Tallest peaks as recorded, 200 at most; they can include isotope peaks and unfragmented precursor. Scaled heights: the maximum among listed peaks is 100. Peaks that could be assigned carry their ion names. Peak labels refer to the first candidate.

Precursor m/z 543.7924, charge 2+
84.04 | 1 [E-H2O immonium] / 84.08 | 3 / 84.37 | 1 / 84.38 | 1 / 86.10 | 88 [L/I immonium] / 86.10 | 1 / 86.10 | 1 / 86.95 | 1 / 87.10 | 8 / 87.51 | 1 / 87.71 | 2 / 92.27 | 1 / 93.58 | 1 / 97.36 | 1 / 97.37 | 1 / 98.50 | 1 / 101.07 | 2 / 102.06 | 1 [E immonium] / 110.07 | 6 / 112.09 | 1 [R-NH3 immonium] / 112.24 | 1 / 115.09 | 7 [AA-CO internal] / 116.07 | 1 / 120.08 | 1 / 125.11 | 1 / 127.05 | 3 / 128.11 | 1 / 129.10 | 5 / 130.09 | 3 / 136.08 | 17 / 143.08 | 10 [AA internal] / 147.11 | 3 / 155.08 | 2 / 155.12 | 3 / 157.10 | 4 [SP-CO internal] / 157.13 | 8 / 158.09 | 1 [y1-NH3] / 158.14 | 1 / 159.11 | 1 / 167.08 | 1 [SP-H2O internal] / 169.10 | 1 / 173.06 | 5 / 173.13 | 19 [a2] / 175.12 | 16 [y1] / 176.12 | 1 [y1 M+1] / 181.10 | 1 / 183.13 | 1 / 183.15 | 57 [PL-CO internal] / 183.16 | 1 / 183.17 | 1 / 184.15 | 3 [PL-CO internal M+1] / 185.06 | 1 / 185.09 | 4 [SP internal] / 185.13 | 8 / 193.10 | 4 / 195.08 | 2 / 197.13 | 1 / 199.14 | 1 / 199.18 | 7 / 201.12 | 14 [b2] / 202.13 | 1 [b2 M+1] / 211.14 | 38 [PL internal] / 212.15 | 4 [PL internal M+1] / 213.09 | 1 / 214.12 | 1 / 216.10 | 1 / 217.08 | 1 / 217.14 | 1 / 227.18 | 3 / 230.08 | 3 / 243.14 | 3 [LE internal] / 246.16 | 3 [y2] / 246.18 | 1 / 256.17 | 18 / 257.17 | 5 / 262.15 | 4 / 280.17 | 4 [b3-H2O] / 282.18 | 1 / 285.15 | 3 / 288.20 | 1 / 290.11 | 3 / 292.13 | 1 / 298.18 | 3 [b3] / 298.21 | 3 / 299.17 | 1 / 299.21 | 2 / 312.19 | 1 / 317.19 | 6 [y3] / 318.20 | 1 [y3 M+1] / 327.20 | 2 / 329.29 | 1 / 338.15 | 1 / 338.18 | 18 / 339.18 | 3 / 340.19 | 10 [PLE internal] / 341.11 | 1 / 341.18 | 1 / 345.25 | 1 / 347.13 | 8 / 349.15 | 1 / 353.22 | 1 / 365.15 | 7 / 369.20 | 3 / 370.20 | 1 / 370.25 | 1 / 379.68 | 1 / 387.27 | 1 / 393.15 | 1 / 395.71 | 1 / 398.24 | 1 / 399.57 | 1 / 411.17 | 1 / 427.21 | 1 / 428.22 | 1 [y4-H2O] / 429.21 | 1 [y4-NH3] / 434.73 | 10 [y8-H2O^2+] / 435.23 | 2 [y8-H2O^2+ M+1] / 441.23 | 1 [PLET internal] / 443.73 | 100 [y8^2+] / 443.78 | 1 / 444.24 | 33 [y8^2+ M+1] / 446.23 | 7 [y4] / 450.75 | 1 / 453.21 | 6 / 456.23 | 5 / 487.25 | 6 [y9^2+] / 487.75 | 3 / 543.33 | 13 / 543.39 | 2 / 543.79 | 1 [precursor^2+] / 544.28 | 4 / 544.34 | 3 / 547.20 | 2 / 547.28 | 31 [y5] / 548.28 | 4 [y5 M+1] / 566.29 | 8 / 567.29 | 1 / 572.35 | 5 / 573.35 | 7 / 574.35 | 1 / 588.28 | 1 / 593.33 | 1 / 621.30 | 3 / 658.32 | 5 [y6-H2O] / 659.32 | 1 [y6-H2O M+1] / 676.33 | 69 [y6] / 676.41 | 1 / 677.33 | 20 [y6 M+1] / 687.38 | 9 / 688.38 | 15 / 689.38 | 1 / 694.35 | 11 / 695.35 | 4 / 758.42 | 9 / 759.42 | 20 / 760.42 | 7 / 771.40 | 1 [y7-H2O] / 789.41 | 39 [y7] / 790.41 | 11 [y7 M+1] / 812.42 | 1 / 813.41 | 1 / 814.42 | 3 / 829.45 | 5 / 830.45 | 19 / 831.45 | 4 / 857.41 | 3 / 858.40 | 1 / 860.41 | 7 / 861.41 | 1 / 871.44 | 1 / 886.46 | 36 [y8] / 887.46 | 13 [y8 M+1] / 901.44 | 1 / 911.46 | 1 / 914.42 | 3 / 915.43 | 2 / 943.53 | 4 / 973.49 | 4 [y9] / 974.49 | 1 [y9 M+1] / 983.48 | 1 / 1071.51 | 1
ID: LSPLETEAAR
Confidence: 99%
Calculated mass: 1085.5717 Da | Precursor error: -1.3 ppm | Explained intensity: 62% | Bond coverage: 9 of 9 | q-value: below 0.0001 | Order taken from the database: none
Further peaks fit a co-eluting peptide: GDGYQIDYR (2+, m/z 543.75): b2 at 173.06, b3 at 230.08, y2 at 338.18, y3 at 453.21, y4 at 566.29, y5 at 694.35

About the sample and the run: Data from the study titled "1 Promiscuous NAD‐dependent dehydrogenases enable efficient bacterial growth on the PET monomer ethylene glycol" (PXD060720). Origin (species): Paracoccus denitrificans SD1. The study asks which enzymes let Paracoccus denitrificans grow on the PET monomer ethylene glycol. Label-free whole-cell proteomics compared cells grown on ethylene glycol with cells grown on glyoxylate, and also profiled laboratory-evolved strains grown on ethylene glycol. Recorded for this sample: material: cells. The enzyme used for digestion was trypsin. Run on Orbitrap Exploris 480, fragmented with HCD.